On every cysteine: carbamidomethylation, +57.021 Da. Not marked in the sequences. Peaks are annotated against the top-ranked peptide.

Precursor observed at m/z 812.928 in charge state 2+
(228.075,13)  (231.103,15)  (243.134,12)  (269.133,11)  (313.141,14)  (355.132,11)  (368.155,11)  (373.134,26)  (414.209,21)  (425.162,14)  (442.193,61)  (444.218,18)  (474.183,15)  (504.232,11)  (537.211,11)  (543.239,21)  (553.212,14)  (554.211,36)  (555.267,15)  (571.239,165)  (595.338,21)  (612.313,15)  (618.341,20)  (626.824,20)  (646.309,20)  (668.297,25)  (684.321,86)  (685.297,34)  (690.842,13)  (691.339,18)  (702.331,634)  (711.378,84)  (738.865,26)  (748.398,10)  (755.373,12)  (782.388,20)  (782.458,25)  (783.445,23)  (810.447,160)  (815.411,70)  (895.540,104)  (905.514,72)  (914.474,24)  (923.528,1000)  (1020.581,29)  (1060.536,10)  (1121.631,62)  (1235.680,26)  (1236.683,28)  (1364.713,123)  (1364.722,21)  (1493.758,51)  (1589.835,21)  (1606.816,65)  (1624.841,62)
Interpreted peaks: 504.232 (y4) | 702.331 (y6) | 815.411 (y7) | 914.474 (y8) | 748.398 (y14 2+) | 444.218 (b4) | 612.313 (b6) | 711.378 (b7) | 810.447 (b8) | 923.528 (b9) | 1020.581 (b10) | 1121.631 (b11) | 1235.680 (b12) | 618.341 (b12 2+) | 1364.713 (b13) | 1493.758 (b14) | 243.134 (y2-H2O) | 684.321 (y6-H2O) | 685.297 (y6-NH3) | 905.514 (b9-H2O) | 738.865 (b14-NH3 2+) | 895.540 (a9) | 373.134 (internal NEE) | 442.193 (internal PTNE) | 474.183 (internal TNEE) | 571.239 (internal PTNEE) | 1236.683 (b12 iso1)
Proposed sequence: EGTRPAVVIPTNEEL
Conf.: very strong
Could also be: none
Formula: C70H117N19O25; Share of listed intensity explained: 84%; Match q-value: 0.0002; Protein match: Acetate kinase (ackA, P0A6A5); Residues: 375-389; Protein's organism: Escherichia coli; Neutral mass: 1623.841 Da; Order taken from the database: G2-R4, P5-A6

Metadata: The study's record names Saccharomyces cerevisiae and Escherichia coli str. K-12 substr. W3110. The study develops a workflow to enrich newly synthesised proteins labelled by BONCAT (azidohomoalanine) using click chemistry and streptavidin affinity capture for metaproteomics. It was tested on a mixture of AHA-labelled E. coli shifted from glucose to lactose and unlabelled yeast. It was then applied to a laboratory biogas reactor community shifted from glucose to ethanol. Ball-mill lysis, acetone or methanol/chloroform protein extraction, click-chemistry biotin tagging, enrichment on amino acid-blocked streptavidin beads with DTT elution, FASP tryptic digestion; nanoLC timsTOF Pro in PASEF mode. Sample conditions: extract: newly synthesised protein eluate (amino acid-blocked streptavidin beads). The peptides result from digestion with trypsin. The mass spectrometer used for acquisition was Bruker Daltonics timsTOF series.